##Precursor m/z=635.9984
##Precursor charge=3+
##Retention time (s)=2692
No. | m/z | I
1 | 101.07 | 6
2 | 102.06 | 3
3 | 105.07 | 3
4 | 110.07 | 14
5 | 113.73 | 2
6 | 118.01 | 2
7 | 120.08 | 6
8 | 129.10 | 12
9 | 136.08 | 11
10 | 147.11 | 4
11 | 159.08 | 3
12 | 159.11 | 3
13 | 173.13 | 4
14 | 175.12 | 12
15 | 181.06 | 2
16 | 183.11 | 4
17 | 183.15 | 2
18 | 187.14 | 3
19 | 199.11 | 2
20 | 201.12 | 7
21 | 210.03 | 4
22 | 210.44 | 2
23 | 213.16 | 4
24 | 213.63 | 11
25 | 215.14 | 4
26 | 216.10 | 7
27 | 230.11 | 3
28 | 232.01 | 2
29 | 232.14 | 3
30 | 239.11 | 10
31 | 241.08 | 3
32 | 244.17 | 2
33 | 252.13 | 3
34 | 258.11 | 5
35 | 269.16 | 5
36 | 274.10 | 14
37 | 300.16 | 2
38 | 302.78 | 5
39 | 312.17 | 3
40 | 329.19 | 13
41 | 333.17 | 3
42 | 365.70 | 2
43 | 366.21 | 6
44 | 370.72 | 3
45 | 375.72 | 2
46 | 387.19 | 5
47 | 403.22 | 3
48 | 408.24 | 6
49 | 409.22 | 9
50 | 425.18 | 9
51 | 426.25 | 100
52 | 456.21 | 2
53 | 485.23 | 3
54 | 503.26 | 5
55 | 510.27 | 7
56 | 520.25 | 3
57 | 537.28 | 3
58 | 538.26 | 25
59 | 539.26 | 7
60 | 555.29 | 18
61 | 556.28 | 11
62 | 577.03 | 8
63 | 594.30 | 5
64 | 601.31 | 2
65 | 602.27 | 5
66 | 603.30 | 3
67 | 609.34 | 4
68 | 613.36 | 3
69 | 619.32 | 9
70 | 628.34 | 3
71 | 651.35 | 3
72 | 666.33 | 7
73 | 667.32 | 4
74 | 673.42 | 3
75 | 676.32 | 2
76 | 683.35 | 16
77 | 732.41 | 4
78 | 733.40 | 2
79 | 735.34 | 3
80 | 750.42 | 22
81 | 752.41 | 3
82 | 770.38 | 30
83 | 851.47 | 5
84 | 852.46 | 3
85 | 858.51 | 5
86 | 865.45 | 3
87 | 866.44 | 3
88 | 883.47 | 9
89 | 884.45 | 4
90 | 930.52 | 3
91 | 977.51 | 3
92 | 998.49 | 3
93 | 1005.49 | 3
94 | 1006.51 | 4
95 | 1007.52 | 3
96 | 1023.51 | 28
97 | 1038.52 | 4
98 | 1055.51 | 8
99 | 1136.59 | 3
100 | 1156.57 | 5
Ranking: {"HTGEIVLTGDLSQEPPGR": 0.99}
Modified residues: none; Calculated monoisotopic mass: 1904.9592 Da; Backbone bonds with an ion: 14 of 17; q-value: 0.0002; Protein: Protocadherin-8 (Pcdh8, D3ZE55); Protein positions: 667-684
What each peak is:
imm(Q): 101.07
imm(E): 102.06
imm(H): 110.07
internal-TG: 159.08
internal-LS-CO: 173.13
y1: 175.12
internal-LS-H2O: 183.11
internal-LT-CO: 187.14
internal-LS: 201.12
internal-IV: 213.16
y4(2+): 213.63
internal-LT: 215.14
internal-SQ: 216.10
internal-QE-CO: 230.11
y2: 232.14
b2: 239.11
internal-PPG: 252.13
internal-QE: 258.11
internal-TGD: 274.10
internal-GEI: 300.16
y3-NH3: 312.17
y3: 329.19
y6-H2O(2+): 333.17
internal-LTGD: 387.19
y4-H2O: 408.24
y4-NH3: 409.22
b4: 425.18
y4: 426.25
b10-H2O(2+): 503.26
a5: 510.27
b5-H2O: 520.25
y5-H2O: 537.28
b5: 538.26
y5: 555.29
b6-H2O: 619.32
y6: 683.35
b7-H2O: 732.41
b7: 750.42
y7: 770.38
b8: 851.47
y8-H2O: 865.45
y8: 883.47
y9: 998.49
b10: 1023.51
y10: 1055.51
b11: 1136.59
y11: 1156.57

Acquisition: The study's record names Mus musculus and Rattus norvegicus. Proteolytic enzyme: trypsin. Peptide fragmentation: HCD.